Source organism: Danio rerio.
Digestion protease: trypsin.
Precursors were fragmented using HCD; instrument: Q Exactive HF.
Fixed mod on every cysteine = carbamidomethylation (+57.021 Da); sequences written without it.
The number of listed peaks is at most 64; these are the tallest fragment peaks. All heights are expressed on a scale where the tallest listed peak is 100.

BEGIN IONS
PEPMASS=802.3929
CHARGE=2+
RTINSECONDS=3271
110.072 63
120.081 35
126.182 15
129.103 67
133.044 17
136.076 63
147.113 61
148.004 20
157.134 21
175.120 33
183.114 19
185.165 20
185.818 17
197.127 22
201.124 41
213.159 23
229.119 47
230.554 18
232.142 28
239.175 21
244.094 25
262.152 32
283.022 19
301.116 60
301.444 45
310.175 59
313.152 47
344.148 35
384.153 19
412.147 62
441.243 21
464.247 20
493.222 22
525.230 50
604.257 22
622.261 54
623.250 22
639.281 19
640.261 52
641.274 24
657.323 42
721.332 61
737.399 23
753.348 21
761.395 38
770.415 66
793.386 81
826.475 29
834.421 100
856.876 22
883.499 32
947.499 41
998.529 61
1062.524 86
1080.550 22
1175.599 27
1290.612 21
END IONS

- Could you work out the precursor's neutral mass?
  1602.771 Da, i.e. (m/z − 1.00728) × 2.

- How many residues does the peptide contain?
  Number of residues: 14.

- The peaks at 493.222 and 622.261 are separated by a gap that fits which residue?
  The distance between the peaks is 129.039, which fits the residue mass of glutamate (E), 129.043.

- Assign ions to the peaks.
  - y1 +R, 175.120
- y2 +G, 232.142
- y4 +NM[Oxidation], 493.222
- y5 +E, 622.261
- y6 +V, 721.332
- y7 +L, 834.421
- y8 +I, 947.499
- y9 +D, 1062.524
- y10 +L, 1175.599
- b3 +QGD, 301.116
- y5-H2O, 604.257
- y7-CH4SO, 770.415
- y8-CH4SO, 883.499
- y9-CH4SO, 998.529
- b4-NH3, 412.147
- b5-NH3, 525.230
- b6-H2O, 639.281
- b6-NH3, 640.261
- b7-NH3, 753.348
- p-H2O^2+, 793.386

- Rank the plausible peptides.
  QGDQLDILVENM[Oxidation]GR, very high